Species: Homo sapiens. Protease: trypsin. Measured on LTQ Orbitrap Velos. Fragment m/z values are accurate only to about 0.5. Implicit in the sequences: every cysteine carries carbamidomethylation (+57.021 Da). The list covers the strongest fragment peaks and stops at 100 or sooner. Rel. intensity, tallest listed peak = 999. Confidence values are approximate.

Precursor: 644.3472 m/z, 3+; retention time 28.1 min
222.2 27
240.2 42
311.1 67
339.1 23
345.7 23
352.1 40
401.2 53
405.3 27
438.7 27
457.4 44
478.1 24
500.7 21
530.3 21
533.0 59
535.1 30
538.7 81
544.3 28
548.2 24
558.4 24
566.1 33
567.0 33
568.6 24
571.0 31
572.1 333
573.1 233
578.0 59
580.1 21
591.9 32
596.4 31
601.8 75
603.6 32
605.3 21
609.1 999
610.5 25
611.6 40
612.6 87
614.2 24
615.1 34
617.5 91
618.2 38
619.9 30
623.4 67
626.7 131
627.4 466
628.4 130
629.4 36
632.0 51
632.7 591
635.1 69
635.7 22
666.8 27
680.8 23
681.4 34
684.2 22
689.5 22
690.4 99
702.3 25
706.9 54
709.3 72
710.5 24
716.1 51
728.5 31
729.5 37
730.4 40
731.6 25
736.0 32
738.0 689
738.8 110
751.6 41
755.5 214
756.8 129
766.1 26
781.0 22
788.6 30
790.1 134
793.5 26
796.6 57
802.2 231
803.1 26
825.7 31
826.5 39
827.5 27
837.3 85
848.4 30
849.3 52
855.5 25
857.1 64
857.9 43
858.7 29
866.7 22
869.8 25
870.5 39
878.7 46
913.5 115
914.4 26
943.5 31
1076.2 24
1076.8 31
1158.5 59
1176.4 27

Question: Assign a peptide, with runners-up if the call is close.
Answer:
* EAQKGGHFYSAKPEILR, 0.99

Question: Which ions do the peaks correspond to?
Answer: 627.4 [y5], 755.5 [y6 +K], 826.5 [y7 +A], 913.5 [y8 +S], 538.7 [y9^2 +Y], 612.6 [y10^2 +F], 738.0 [y13^2 +GGH], 802.2 [y14^2 +K], 855.5 [b8], 690.4 [b7-H2O], 756.8 [b14-H2O^2], 628.4 [y5+i], 827.5 [y7+i], 914.4 [y8+i]

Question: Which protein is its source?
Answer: DNA mismatch repair protein Msh6 (MSH6, P52701), residues 158 to 174.

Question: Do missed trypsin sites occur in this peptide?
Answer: 1 left uncut: after K4.

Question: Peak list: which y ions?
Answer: y5, y6, y7, y8, y9, y10, y13 and y14.

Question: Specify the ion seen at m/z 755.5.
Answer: You are looking at y6 at m/z 755.5, which corresponds to the last 6 residues (KPEILR), charge 1+.